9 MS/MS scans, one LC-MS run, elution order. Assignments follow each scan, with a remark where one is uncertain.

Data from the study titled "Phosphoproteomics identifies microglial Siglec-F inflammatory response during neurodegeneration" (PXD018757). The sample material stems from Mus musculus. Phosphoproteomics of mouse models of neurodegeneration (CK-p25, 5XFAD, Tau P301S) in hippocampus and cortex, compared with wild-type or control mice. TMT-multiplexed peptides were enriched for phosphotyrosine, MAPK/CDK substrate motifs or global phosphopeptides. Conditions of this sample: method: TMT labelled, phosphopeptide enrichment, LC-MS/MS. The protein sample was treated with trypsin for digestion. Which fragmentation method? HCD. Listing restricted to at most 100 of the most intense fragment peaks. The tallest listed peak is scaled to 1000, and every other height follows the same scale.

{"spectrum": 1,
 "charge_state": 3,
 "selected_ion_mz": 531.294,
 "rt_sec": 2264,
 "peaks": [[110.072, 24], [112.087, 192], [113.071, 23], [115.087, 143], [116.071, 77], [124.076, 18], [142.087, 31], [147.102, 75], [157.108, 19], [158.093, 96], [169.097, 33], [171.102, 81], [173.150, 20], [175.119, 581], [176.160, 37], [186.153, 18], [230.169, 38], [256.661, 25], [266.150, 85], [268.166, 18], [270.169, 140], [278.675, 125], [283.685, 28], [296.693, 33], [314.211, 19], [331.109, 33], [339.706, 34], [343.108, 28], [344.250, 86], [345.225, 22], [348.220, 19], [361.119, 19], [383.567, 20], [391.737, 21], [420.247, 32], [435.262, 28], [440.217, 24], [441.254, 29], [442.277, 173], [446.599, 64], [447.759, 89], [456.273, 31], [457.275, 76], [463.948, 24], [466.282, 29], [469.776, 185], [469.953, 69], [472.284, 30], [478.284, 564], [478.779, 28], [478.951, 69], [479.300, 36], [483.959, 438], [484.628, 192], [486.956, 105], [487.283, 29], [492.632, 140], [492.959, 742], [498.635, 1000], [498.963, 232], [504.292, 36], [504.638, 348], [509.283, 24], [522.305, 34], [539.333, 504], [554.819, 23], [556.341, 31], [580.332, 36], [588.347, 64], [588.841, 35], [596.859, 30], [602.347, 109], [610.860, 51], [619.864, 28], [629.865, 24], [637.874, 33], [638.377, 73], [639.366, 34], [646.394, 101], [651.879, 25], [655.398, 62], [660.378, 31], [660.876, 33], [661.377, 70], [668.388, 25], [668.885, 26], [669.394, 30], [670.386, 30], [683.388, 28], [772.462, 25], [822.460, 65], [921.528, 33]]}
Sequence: (tmt)-RTS(ph)VGSRPPAVR
Confidence in the match: high, 90%
Lower-ranked matches: (tmt)-RT(ph)SVGSRPPAVR [very low, 10%]
These differ only in where the modification sits.
Calculated monoisotopic mass: 1590.8558 Da | Species: Mus musculus
Peak identities for the leading candidate: Imm-R-NH3 112.087, y1-H2O 157.108, y1-NH3 158.093, internal PA 169.097, y1 175.119, intact tag 230.169, internal PPA 266.150, internal PAV 268.166, y5^2 270.169, b3-H3PO4^2 278.675, y6-NH3^2 339.706, y3 345.225, y6^2 348.220, y7^2 391.737, y8^2 420.247, b6-H2O^2 440.217, y4 442.277, y9^2 469.776, b7-H3PO4^2 478.284, p-H3PO4^3 498.635, y10-H3PO4^2 504.292, y5-NH3 522.305, y5 539.333, y11-H3PO4^2 554.819, b3-H3PO4 556.341, b10-H3PO4^2 610.860, y8-NH3 822.460, y9-NH3 921.528

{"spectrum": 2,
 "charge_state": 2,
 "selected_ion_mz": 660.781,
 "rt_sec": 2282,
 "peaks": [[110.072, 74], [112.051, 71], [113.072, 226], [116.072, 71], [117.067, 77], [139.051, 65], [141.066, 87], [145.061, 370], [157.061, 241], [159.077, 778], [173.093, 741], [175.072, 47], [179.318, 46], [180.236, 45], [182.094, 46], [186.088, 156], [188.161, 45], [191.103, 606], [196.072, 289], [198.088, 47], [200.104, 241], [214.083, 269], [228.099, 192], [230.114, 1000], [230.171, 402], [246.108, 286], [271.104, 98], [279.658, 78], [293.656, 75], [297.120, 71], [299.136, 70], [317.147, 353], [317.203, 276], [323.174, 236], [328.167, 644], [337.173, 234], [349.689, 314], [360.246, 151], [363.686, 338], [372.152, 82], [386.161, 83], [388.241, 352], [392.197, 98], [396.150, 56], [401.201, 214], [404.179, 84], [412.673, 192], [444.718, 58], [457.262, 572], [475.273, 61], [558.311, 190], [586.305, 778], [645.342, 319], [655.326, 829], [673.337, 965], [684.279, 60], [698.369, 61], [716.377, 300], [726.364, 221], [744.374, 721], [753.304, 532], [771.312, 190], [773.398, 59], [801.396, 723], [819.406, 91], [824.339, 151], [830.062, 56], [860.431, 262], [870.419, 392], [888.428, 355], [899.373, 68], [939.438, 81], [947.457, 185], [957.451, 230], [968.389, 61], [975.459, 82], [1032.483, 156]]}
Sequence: (tmt)-SAS(ph)ESAGSSGTA
Confidence in the match: very high, 99%
Calculated monoisotopic mass: 1319.5445 Da | Species: Mus musculus
Peak identities: internal GS-CO 117.067, internal SA-H2O 141.066, internal GS 145.061, internal SS-H2O 157.061, internal SA 159.077, y2-H2O 173.093, internal SS 175.072, y2 191.103, internal SGT-H2O 228.099, y3-H2O 230.114, intact tag 230.171, internal SGT 246.108, y4-H2O 317.147, b1 317.203, a2 360.246, b2 388.241, y5-H2O 404.179, b3-H3PO4 457.262, b4-H3PO4 586.305, b5-H3PO4 673.337, b4 684.279, b6-H3PO4 744.374, b5-H2O 753.304, b5 771.312, b7-H3PO4 801.396, b6-H2O 824.339, b8-H3PO4 888.428, b7 899.373, b8-H2O 968.389, b9-H3PO4 975.459, b10-H3PO4 1032.483

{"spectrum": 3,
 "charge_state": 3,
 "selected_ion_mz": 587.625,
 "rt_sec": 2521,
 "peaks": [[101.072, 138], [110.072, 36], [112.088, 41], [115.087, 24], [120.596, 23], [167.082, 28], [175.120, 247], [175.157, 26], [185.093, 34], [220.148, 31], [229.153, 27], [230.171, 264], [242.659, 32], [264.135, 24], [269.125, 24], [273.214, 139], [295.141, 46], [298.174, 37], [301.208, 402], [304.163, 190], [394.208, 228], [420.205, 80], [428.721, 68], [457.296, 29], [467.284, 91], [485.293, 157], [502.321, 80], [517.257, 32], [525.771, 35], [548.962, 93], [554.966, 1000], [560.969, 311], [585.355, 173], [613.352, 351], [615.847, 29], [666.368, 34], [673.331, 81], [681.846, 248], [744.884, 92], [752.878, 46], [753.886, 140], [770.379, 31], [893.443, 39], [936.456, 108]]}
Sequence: (tmt)-APSQPPS(ph)PTREER
Confidence in the match: very high, 99%
Calculated monoisotopic mass: 1759.8457 Da | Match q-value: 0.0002 | Species: Mus musculus
Peak identities: Imm-Q 101.072, Imm-R-NH3 112.088, internal PS-H2O 167.082, y1 175.120, internal PS 185.093, intact tag 230.171, a1 273.214, b1 301.208, y2 304.163, y6^2 394.208, y7-H3PO4^2 428.721, a3 457.296, b3-H2O 467.284, b3 485.293, y9-H3PO4^2 525.771, p-H3PO4^3 554.966, a4 585.355, b4 613.352, b10-H3PO4^2 615.847, y5-NH3 673.331, y12-H3PO4^2 681.846, b12-H3PO4^2 744.884, y6-NH3 770.379

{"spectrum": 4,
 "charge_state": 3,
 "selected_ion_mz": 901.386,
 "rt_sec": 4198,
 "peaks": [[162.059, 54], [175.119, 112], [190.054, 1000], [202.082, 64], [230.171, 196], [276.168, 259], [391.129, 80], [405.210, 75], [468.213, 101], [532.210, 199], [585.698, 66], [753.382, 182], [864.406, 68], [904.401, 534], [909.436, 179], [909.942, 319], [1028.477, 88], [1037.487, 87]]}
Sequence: (ac)-M(ox)DNLGES(ph)PTDK(tmt)GGEPGESEETR
Confidence in the match: high, 90%
Calculated monoisotopic mass: 2701.1265 Da | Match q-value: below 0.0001 | Species: Mus musculus
Peak identities: a1 162.059, y1 175.119, b1 190.054, intact tag 230.171, y2 276.168, a3 391.129, y3 405.210, b4-CH4SO 468.213, b4 532.210, y8 904.401, y15^2 909.436, y15^2+i 909.942

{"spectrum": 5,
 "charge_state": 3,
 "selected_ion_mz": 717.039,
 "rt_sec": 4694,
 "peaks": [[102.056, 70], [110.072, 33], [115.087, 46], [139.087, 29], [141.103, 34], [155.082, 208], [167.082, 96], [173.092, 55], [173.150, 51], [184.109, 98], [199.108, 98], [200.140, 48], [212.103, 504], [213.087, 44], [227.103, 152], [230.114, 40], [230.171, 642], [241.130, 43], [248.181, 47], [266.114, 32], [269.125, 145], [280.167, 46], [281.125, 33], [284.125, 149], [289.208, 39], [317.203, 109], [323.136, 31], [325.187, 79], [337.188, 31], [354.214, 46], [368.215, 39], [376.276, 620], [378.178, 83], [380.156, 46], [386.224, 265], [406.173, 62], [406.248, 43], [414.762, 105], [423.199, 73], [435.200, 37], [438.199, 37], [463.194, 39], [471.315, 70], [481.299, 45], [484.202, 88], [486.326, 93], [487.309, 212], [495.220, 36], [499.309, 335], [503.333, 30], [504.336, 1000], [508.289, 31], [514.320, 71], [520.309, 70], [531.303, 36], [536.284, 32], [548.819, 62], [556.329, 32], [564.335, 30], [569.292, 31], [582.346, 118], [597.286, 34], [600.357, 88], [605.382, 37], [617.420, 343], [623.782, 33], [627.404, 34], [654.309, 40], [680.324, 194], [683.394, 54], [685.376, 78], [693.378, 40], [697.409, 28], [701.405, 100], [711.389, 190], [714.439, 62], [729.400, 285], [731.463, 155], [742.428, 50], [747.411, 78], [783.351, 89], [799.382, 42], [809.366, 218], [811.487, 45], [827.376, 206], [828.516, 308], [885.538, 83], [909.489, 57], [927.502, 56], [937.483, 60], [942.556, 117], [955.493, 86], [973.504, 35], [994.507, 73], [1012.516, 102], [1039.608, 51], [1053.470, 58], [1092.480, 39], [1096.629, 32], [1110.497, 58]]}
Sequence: (tmt)-SS(ph)ITEPEGPGGPNIQK(tmt)
Confidence in the match: high, 95%
Calculated monoisotopic mass: 2148.0870 Da | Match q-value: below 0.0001 | Species: Mus musculus
Peak identities: Imm-E 102.056, internal GP 155.082, internal PN-CO 184.109, internal EP-CO 199.108, internal PN 212.103, internal EP 227.103, intact tag 230.171, internal PEG-H2O 266.114, internal GPN 269.125, internal PEG 284.125, a1 289.208, b1 317.203, internal PNI 325.187, y1 376.276, b2-H3PO4 386.224, y5-NH3^2 406.248, y5^2 414.762, internal PGGPN 423.199, internal PEGPG 438.199, b2 484.202, y2-H2O 486.326, y2-NH3 487.309, internal PEGPGG 495.220, b3-H3PO4 499.309, y2 504.336, y8^2 520.309, internal PGGPNI 536.284, y9^2 548.819, a3 569.292, b3 597.286, b4-H3PO4 600.357, y3 617.420, b4-H2O 680.324, y4-NH3 714.439, b5-H3PO4 729.400, y4 731.463, a5 799.382, b5-H2O 809.366, y5-NH3 811.487, b5 827.376, y5 828.516, y6 885.538, y7 942.556, b7-H3PO4 955.493, b8-H3PO4 1012.516, y8 1039.608, b7 1053.470, b8-H2O 1092.480, y9 1096.629, b8 1110.497

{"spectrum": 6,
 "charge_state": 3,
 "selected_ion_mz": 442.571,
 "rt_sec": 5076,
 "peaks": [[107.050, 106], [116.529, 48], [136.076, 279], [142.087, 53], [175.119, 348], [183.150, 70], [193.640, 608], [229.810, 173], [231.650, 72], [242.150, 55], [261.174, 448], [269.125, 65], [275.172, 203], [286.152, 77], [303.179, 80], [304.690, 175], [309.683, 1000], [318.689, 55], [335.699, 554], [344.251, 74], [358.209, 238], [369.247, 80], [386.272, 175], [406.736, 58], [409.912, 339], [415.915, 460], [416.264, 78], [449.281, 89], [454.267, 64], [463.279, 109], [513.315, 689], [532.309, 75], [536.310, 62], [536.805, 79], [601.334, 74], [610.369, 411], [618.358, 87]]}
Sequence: (tmt)-RYS(ph)PPIQR
Confidence in the match: very high, 99%
Calculated monoisotopic mass: 1324.6856 Da | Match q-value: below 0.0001 | Species: Mus musculus
Peak identities: Imm-Y 136.076, y1 175.119, b1^2 193.640, internal IQ 242.150, b2^2 275.172, y2-NH3 286.152, y2 303.179, b3-H3PO4^2 309.683, b4-H3PO4^2 358.209, b1 386.272, b5-H3PO4^2 406.736, p-H3PO4^3 409.912, y3 416.264, b6-H3PO4^2 463.279, y4 513.315, b2-NH3 532.309, y5 610.369, b3-H3PO4 618.358

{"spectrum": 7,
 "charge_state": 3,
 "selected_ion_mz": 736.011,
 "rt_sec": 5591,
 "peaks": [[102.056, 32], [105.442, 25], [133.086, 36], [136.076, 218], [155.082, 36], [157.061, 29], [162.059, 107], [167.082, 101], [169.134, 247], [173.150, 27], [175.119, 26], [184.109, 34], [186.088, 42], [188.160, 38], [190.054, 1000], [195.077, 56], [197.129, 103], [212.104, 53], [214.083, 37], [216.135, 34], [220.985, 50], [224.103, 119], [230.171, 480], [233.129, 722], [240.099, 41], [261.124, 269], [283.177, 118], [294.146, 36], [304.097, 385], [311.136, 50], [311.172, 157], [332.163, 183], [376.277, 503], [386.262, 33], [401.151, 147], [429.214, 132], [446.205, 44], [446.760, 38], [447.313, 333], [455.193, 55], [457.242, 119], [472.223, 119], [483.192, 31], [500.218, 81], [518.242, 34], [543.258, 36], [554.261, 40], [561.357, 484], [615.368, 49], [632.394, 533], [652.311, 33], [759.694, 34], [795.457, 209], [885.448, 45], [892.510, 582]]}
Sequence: (ac)-M(ox)NPVYS(ph)PGSSGVPYANAK(tmt)
Confidence in the match: moderate, 80%
Lower-ranked matches: (ac)-M(ox)NPVYSPGS(ph)SGVPYANAK(tmt) [very low, 10%]; (ac)-M(ox)NPVYSPGSS(ph)GVPYANAK(tmt) [very low, 10%]
These differ only in where the modification sits.
Species: Mus musculus
Peak identities for the leading candidate: Imm-Y 136.076, internal PG 155.082, a1 162.059, internal PV-CO 169.134, internal NP-CO 184.109, internal AN 186.088, b1 190.054, internal PV 197.129, internal NP 212.104, intact tag 230.171, internal PY-CO 233.129, b2-CH4SO 240.099, internal PY 261.124, b2 304.097, internal NPV 311.172, internal PYA 332.163, y1 376.277, b3 401.151, internal PYAN 446.205, y6^2 446.760, y2 447.313, a4 472.223, b4-NH3 483.192, b4 500.218, y3 561.357, y4-NH3 615.368, y4 632.394, y5 795.457, y6 892.510

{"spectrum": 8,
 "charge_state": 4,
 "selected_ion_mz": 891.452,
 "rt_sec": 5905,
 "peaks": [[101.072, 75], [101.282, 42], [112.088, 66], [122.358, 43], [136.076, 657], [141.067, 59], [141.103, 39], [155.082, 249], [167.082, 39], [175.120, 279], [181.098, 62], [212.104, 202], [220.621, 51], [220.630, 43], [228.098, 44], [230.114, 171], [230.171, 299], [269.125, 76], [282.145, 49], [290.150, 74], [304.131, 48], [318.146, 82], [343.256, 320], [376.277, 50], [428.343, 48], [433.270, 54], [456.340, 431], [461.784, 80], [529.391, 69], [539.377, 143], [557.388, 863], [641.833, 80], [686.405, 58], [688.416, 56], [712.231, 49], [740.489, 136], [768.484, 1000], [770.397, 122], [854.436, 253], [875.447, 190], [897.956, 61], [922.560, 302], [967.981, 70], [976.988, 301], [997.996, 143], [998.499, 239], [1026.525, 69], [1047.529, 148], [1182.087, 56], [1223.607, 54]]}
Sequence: (tmt)-LLTPNPGYGTQVGTSPAPTTPT(ph)EEEDLRRR
Confidence in the match: low, 60%
Lower-ranked matches: (tmt)-LLTPNPGYGTQVGTSPAPTT(ph)PTEEEDLRRR [very low, 20%]; (tmt)-LLTPNPGYGTQVGTSPAPT(ph)TPTEEEDLRRR [very low, 5%]; something unlisted [very low, 15%]
These differ only in where the modification sits.
Species: Mus musculus
Peak identities for the leading candidate: Imm-Q 101.072, Imm-R-NH3 112.088, Imm-Y 136.076, internal PG 155.082, y1 175.120, internal PN 212.104, internal TQ 230.114, intact tag 230.171, internal NPG 269.125, internal PGY 318.146, b1 343.256, a2 428.343, b2 456.340, a3 529.391, b3-H2O 539.377, b3 557.388, y10-H3PO4^2 641.833, a5 740.489, b5 768.484, y15-H3PO4^2 875.447, b7 922.560, y18-H3PO4^2 997.996, y18-H3PO4^2+i 998.499, y19-H3PO4^2 1047.529

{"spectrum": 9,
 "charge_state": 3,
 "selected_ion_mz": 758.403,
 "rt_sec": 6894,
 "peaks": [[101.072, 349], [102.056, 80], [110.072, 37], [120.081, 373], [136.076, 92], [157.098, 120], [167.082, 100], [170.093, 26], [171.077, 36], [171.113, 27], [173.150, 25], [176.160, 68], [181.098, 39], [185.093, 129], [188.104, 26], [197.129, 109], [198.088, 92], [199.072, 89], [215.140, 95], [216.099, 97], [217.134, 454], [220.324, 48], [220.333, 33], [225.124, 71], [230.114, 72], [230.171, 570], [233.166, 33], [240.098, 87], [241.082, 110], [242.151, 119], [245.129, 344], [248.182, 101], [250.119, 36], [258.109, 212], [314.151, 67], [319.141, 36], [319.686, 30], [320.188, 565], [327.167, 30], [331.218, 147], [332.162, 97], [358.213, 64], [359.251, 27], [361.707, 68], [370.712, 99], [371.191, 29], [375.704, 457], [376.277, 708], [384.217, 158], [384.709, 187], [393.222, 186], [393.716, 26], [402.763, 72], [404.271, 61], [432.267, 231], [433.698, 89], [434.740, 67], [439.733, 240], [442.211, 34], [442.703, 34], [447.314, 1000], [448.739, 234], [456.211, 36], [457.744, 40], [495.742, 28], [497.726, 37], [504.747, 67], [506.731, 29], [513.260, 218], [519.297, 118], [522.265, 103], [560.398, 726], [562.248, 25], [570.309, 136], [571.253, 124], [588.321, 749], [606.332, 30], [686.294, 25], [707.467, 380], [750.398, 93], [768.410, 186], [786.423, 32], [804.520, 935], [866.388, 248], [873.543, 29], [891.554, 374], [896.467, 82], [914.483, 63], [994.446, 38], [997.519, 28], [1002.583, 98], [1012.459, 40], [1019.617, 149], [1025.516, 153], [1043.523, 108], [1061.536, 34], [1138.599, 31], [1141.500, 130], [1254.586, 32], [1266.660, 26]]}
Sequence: (tmt)-TTSS(ph)PTQELQSPFLAK(tmt)
Confidence in the match: high, 95%
Calculated monoisotopic mass: 2272.1758 Da
Peak identities: Imm-Q 101.072, Imm-E 102.056, Imm-F 120.081, internal SP-CO 157.098, internal SP-H2O 167.082, internal SP 185.093, internal QS-CO 188.104, internal QS-H2O 198.088, internal QS 216.099, internal PF-CO 217.134, internal TQ 230.114, intact tag 230.171, internal QE-H2O 240.098, internal LQ 242.151, internal PF 245.129, internal QE 258.109, internal SPF-H2O 314.151, internal PTQ 327.167, b1 331.218, internal SPF 332.162, internal PFL 358.213, y1-NH3 359.251, internal QEL 371.191, y1 376.277, y5^2 402.763, a2 404.271, b2 432.267, y2 447.314, internal PTQE 456.211, b3 519.297, y3 560.398, b4-H3PO4 588.321, b4 686.294, y4 707.467, b6-H3PO4 786.423, y5 804.520, b6-H2O 866.388, y6-H2O 873.543, y6 891.554, b7-H3PO4 914.483, b7-H2O 994.446, y7-NH3 1002.583, b7 1012.459, y7 1019.617, b8-H3PO4 1043.523, b8 1141.500, b9 1254.586